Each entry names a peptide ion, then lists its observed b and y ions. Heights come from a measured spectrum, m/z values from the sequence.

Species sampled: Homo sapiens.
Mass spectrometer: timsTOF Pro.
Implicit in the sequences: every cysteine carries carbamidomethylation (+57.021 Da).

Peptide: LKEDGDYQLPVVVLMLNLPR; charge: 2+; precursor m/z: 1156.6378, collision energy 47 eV
-----
m/z:486.2558; abundance:851; assignment:b4+
m/z:499.2987; abundance:910; assignment:y4+
m/z:612.3828; abundance:554; assignment:y5+
m/z:658.3043; abundance:623; assignment:b6+
m/z:743.4233; abundance:594; assignment:y6+
m/z:856.5073; abundance:534; assignment:y7+
m/z:949.4261; abundance:732; assignment:b8+
m/z:955.5757; abundance:653; assignment:y8+
m/z:1054.6442; abundance:752; assignment:y9+
m/z:1062.5103; abundance:673; assignment:b9+
m/z:1153.7125; abundance:544; assignment:y10+
m/z:1159.5630; abundance:999; assignment:b10+
m/z:1250.7654; abundance:89; assignment:y11+
m/z:1363.8494; abundance:495; assignment:y12+
m/z:1456.7682; abundance:178; assignment:b13+
-----

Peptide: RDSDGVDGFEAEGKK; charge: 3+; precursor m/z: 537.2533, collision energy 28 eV
-----
m/z:275.2078; abundance:193; assignment:y2+
m/z:331.1794; abundance:315; assignment:y6++
m/z:332.2292; abundance:219; assignment:y3+
m/z:404.7136; abundance:345; assignment:y7++
m/z:461.2718; abundance:584; assignment:y4+
m/z:661.3515; abundance:999; assignment:y6+
m/z:727.3257; abundance:158; assignment:y14++
m/z:745.3111; abundance:131; assignment:b7+
m/z:802.3326; abundance:412; assignment:b8+
m/z:808.4199; abundance:532; assignment:y7+
m/z:949.4010; abundance:245; assignment:b9+
-----

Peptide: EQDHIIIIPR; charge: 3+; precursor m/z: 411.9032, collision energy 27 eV
-----
m/z:272.1717; abundance:682; assignment:y2+
m/z:385.2558; abundance:825; assignment:y3+
m/z:498.3398; abundance:999; assignment:y4+
m/z:510.1943; abundance:281; assignment:b4+
m/z:611.4239; abundance:515; assignment:y5+
m/z:623.2784; abundance:287; assignment:b5+
m/z:724.5080; abundance:539; assignment:y6+
m/z:861.5669; abundance:383; assignment:y7+
-----

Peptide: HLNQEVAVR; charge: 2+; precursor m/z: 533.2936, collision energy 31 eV
-----
m/z:573.3355; abundance:564; assignment:y5+
m/z:622.2944; abundance:679; assignment:b5+
m/z:701.3940; abundance:640; assignment:y6+
m/z:815.4370; abundance:999; assignment:y7+
m/z:928.5211; abundance:717; assignment:y8+
-----

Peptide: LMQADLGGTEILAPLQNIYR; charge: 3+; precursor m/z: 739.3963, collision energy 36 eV
-----
m/z:444.2275; abundance:296; assignment:b4+
m/z:452.2560; abundance:592; assignment:y7++
m/z:487.7745; abundance:481; assignment:y8++
m/z:544.3166; abundance:273; assignment:y9++
m/z:559.2545; abundance:430; assignment:b5+
m/z:565.3093; abundance:911; assignment:y4+
m/z:672.3385; abundance:273; assignment:b6+
m/z:693.3679; abundance:699; assignment:y5+
m/z:786.3815; abundance:176; assignment:b8+
m/z:806.4519; abundance:518; assignment:y6+
m/z:887.4291; abundance:301; assignment:b9+
m/z:903.5047; abundance:999; assignment:y7+
m/z:974.5418; abundance:736; assignment:y8+
m/z:1016.4717; abundance:768; assignment:b10+
m/z:1087.6259; abundance:97; assignment:y9+
m/z:1129.5558; abundance:324; assignment:b11+
m/z:1200.7100; abundance:458; assignment:y10+
m/z:1329.7526; abundance:393; assignment:y11+
-----

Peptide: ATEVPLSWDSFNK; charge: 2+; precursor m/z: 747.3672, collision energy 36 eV
-----
m/z:302.1347; abundance:554; assignment:b3+
m/z:401.2031; abundance:999; assignment:b4+
m/z:495.2562; abundance:374; assignment:y4+
m/z:498.2558; abundance:374; assignment:b5+
m/z:610.2831; abundance:290; assignment:y5+
m/z:611.3399; abundance:458; assignment:b6+
m/z:883.3945; abundance:258; assignment:y7+
m/z:996.4785; abundance:528; assignment:y8+
m/z:1093.5312; abundance:632; assignment:y9+
m/z:1192.5997; abundance:219; assignment:y10+
-----

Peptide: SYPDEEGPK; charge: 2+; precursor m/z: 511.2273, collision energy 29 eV
-----
m/z:251.1026; abundance:442; assignment:b2+
m/z:301.1870; abundance:312; assignment:y3+
m/z:559.2722; abundance:371; assignment:y5+
m/z:592.2249; abundance:245; assignment:b5+
m/z:674.2991; abundance:605; assignment:y6+
m/z:771.3519; abundance:999; assignment:y7+
-----

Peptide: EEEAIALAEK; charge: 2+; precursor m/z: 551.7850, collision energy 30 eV
-----
m/z:276.1554; abundance:977; assignment:y2+
m/z:347.1925; abundance:999; assignment:y3+
m/z:531.3137; abundance:696; assignment:y5+
m/z:644.3978; abundance:488; assignment:y6+
m/z:715.4349; abundance:466; assignment:y7+
m/z:844.4775; abundance:644; assignment:y8+
-----

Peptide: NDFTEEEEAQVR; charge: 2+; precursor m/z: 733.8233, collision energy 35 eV
-----
m/z:230.0771; abundance:849; assignment:b2+
m/z:274.1874; abundance:364; assignment:y2+
m/z:377.1456; abundance:999; assignment:b3+
m/z:402.2459; abundance:364; assignment:y3+
m/z:473.2831; abundance:285; assignment:y4+
m/z:478.1932; abundance:518; assignment:b4+
m/z:602.3256; abundance:357; assignment:y5+
m/z:607.2358; abundance:350; assignment:b5+
m/z:731.3682; abundance:906; assignment:y6+
m/z:736.2784; abundance:342; assignment:b6+
m/z:860.4108; abundance:988; assignment:y7+
m/z:865.3210; abundance:146; assignment:b7+
m/z:989.4534; abundance:646; assignment:y8+
m/z:994.3636; abundance:264; assignment:b8+
m/z:1090.5011; abundance:771; assignment:y9+
m/z:1237.5696; abundance:400; assignment:y10+
m/z:1352.5964; abundance:150; assignment:y11+
-----

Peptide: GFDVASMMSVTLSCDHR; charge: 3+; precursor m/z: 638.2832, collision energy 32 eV
-----
m/z:312.1779; abundance:828; assignment:y2+
m/z:320.1241; abundance:276; assignment:b3+
m/z:427.2048; abundance:293; assignment:y3+
m/z:537.7535; abundance:468; assignment:y9++
m/z:587.2355; abundance:268; assignment:y4+
m/z:668.7939; abundance:443; assignment:y11++
m/z:674.2675; abundance:615; assignment:y5+
m/z:712.3100; abundance:543; assignment:y12++
m/z:747.8286; abundance:564; assignment:y13++
m/z:787.3516; abundance:631; assignment:y6+
m/z:797.3627; abundance:401; assignment:y14++
m/z:854.8762; abundance:443; assignment:y15++
m/z:888.3992; abundance:999; assignment:y7+
m/z:987.4677; abundance:272; assignment:y8+
m/z:1074.4996; abundance:468; assignment:y9+
m/z:1205.5402; abundance:117; assignment:y10+
m/z:1423.6127; abundance:226; assignment:y12+
-----